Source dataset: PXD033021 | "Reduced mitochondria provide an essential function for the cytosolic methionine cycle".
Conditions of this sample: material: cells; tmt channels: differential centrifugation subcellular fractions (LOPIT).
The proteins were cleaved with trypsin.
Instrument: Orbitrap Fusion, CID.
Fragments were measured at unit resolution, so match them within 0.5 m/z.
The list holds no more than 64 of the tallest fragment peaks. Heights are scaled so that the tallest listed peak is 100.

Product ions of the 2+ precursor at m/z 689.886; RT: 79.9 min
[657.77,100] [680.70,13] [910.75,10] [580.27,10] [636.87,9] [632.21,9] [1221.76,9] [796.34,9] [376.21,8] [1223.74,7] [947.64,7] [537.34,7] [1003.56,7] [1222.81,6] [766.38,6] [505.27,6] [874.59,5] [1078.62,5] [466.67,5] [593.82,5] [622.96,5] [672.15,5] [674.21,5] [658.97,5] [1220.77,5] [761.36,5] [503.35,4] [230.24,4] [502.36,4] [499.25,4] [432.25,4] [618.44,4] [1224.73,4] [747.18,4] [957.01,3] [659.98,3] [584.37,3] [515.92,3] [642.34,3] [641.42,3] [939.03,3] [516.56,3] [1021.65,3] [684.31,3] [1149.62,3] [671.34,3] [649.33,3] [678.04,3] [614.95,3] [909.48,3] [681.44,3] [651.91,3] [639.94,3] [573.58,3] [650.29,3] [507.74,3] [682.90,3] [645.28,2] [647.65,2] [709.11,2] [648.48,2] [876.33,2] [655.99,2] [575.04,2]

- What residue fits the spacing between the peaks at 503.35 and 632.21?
  That is a gap of 128.86, so it matches glutamate (E) (residue mass 129.04).

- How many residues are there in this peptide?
  Residues: 8.

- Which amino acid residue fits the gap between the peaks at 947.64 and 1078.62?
  The gap comes to 130.98. The residue that fits is methionine (M), residue mass 131.04.

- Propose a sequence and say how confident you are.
  [TMT6plex]-AMAEELEK[TMT6plex]
Confidence: 99%
Next best: none close

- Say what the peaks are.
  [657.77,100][n/a] [680.70,13][precursor-H2O++] [910.75,10][n/a] [580.27,10][n/a] [636.87,9][n/a] [632.21,9][b4] [1221.76,9][n/a] [796.34,9][n/a] [376.21,8][y1] [1223.74,7][n/a] [947.64,7][y6] [537.34,7][n/a] [1003.56,7][b7] [1222.81,6][n/a] [766.38,6][n/a] [505.27,6][y2] [874.59,5][b6] [1078.62,5][y7] [466.67,5][n/a] [593.82,5][n/a] [622.96,5][n/a] [672.15,5][n/a] [674.21,5][n/a] [658.97,5][n/a] [1220.77,5][n/a] [761.36,5][b5] [503.35,4][b3] [230.24,4][n/a] [502.36,4][n/a] [499.25,4][n/a] [432.25,4][b2] [618.44,4][y3] [1224.73,4][n/a] [747.18,4][n/a] [957.01,3][n/a] [659.98,3][n/a] [584.37,3][n/a] [515.92,3][n/a] [642.34,3][n/a] [641.42,3][n/a] [939.03,3][n/a] [516.56,3][n/a] [1021.65,3][n/a] [684.31,3][n/a] [1149.62,3][n/a] [671.34,3][n/a] [649.33,3][n/a] [678.04,3][n/a] [614.95,3][n/a] [909.48,3][n/a] [681.44,3][n/a] [651.91,3][n/a] [639.94,3][n/a] [573.58,3][n/a] [650.29,3][n/a] [507.74,3][n/a] [682.90,3][n/a] [645.28,2][n/a] [647.65,2][n/a] [709.11,2][n/a] [648.48,2][n/a] [876.33,2][n/a] [655.99,2][n/a] [575.04,2][n/a]

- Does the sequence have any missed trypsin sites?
  Count: 0.

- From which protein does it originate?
  C2 domain-containing protein (PAPYR_7348, A0ABQ8UD42), residues 177 to 184.

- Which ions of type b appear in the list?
  b2, b3, b4, b5, b6 and b7.

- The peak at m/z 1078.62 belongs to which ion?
  m/z 1078.62, ion y7, the last 7 residues (MAEELEK), charge 1+.